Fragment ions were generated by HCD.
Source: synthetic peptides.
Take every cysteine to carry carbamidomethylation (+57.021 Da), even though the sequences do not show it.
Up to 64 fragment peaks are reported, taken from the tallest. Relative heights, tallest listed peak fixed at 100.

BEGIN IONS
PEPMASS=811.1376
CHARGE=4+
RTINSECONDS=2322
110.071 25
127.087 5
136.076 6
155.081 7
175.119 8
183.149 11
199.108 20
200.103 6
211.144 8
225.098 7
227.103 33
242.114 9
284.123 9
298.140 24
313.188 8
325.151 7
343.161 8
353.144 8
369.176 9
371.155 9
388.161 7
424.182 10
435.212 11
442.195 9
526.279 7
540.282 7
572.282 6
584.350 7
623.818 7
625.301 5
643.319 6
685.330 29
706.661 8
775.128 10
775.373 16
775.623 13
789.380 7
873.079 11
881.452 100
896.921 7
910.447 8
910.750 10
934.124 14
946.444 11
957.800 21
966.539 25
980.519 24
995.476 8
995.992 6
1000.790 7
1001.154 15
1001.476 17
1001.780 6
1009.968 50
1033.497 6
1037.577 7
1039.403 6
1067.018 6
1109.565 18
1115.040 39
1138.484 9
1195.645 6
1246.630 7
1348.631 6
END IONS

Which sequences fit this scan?
SGPEAALYSHPLPESCLGEHEVPVPSYYR [confident, 99%]

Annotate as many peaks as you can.
immonium H (110.071), int(GP-CO) (127.087), immonium Y (136.076), int(GP) (155.081), y1 (175.119), int(PL-CO) (183.149), int(PE-CO) (199.108), int(PL) (211.144), int(SH) (225.098), int(PE) (227.103), b3 (242.114), int(GPE) (284.123), int(PEA) (298.140), a4 (343.161), b4-H2O (353.144), int(PEAA) (369.176), b4 (371.155), int(YSH) (388.161), b5-H2O (424.182), b5 (442.195), y10 2+ (623.818), y5 (685.330), y27 4+ (775.128), y27 4+ isotope (775.373), y27 4+ 2nd isotope (775.623), b8 (789.380), y7 (881.452), y15 2+ (896.921), y23 3+ (910.447), y24 3+ (934.124), y25 3+ (957.800), y8 (980.519), y17 2+ (1009.968), y9 (1109.565), y19 2+ (1115.040), y10 (1246.630)